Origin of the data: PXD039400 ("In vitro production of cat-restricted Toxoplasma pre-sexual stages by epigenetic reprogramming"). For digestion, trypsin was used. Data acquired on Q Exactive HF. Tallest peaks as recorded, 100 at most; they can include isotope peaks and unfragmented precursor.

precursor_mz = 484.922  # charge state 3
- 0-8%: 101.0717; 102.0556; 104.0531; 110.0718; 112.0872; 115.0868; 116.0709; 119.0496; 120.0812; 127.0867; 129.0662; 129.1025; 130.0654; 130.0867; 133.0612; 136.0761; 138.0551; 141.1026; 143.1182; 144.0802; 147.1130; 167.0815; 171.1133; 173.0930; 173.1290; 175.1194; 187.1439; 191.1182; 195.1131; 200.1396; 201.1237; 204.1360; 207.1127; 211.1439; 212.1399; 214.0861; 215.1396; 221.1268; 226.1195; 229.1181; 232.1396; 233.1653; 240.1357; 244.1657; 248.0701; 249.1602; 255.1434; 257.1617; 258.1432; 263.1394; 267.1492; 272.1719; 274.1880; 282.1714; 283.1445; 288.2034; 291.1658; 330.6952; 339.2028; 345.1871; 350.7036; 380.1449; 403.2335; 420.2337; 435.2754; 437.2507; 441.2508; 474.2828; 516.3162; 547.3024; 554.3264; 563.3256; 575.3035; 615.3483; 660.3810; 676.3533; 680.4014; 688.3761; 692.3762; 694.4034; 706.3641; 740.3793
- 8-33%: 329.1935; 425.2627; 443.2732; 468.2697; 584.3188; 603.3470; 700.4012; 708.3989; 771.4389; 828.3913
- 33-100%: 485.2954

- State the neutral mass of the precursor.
  First m/z − 1.00728, then × 3: 1451.744 Da.

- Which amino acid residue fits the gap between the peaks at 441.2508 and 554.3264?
  The residue matching the gap of 113.0756 is leucine or isoleucine (L/I), residue mass 113.0841.

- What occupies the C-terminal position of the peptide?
  Arginine, i.e. R.

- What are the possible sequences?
  KSPQLAEDFYVR - 99%

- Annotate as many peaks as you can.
  101.0717,imm. Q
102.0556,imm. E
112.0872,imm. R-NH3
120.0812,imm. F
136.0761,imm. Y
175.1194,y1
221.1268,b4^2
257.1617,y2-NH3
274.1880,y2
437.2507,y3
441.2508,b4
554.3264,b5
584.3188,y4
828.3913,y6

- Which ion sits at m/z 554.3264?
  m/z 554.3264 is due to b5, that is, the first 5 residues (KSPQL), charge 1+.